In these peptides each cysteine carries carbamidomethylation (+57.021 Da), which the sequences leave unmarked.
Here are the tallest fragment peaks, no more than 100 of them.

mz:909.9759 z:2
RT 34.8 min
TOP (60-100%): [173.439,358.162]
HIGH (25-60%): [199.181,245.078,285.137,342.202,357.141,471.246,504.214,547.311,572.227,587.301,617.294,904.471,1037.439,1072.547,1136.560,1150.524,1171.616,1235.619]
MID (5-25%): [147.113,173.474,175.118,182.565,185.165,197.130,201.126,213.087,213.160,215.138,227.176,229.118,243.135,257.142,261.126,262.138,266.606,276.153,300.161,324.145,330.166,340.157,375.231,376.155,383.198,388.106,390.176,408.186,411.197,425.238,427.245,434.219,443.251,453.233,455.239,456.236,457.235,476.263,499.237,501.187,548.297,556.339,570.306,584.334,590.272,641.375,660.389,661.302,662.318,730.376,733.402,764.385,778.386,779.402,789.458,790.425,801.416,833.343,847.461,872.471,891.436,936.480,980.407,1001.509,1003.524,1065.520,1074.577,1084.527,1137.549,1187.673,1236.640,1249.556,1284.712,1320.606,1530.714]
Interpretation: ILDEIVAEM[Oxidation]EIASLEK 0.99
Mods: oxidation on M9; Elemental formula: C79H135N17O29S; Calculated mass: 1817.9332 Da; Precursor mass error: +2.2 ppm; Order taken from the database: M9-E10, S13-L14
Ions assigned: y1 at 147.113; a2 at 199.181; b2 at 227.176; y2 at 276.153; internal SLE at 330.166; b3 at 342.202; internal LDE at 358.162; a4 at 443.251; b4-H2O at 453.233; b4 at 471.246; y4 at 476.263; y5 at 547.311; a5 at 556.339; b5 at 584.334; y6 at 660.389; y13-H2O++ at 730.376; y8-CH4SO at 872.471; y8 at 936.480; y9 at 1065.520; y10-CH4SO at 1072.547; y10 at 1136.560; y11-CH4SO at 1171.616; y11 at 1235.619; y12-CH4SO at 1284.712

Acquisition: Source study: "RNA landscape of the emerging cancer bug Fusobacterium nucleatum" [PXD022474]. Species sampled: Fusobacterium nucleatum subsp. nucleatum ATCC 23726. Protease: trypsin. How were the spectra acquired? On Orbitrap Fusion, using HCD.